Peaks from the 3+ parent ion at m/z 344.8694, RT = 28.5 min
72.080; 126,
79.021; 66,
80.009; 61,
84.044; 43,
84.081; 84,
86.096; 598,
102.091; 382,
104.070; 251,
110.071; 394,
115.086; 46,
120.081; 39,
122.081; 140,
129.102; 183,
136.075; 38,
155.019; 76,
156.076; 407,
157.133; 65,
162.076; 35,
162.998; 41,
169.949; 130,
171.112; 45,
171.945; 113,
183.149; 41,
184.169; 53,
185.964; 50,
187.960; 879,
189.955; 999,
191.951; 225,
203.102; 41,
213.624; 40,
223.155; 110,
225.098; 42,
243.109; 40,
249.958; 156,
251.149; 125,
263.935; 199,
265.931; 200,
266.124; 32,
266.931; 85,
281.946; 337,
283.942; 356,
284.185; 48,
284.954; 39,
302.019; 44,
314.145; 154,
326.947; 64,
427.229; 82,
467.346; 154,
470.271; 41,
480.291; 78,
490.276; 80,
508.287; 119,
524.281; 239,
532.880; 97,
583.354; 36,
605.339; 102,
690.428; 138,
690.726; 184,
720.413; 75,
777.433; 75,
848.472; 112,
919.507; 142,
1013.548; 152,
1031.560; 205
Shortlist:
1. LAAGHLVKSH (prob. 99%)
PTMs: none; Elemental formula: C46H77N15O12; Share of listed intensity explained: 23%; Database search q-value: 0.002; From protein: 3-hydroxy-3-methylglutaryl-coenzyme A reductase (HMGCR, P04035); Protein's organism: Homo sapiens; Residues the ladder does not order: V7-K8
Labelled peaks: immonium L/I = 86.096 | y1+ = 156.076 | immonium H = 110.071 | y9+ = 919.507 | immonium V = 72.080 | y8+ = 848.472 | immonium K-NH3 = 84.081 | y6+ = 720.413 | y7+ = 777.433 | a2+ = 157.133 | y2-H2O+ = 225.098 | y4+ = 470.271 | y2+ = 243.109 | y5+ = 583.354 | internal-AGH = 266.124

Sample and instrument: The study's record names Homo sapiens and Human immunodeficiency virus 1. Conditions of this sample: strain: CD4.221-C*12:02; material: B lymphoblastoid cells; treatment: HIV-1 NL4-3 infection; genotype: virus wild type; time: 3 days post infection; extract: HLA class I peptides (W6/32 immunoprecipitation); fraction: even fraction pool. Protease: none. Data were collected on Q Exactive HF.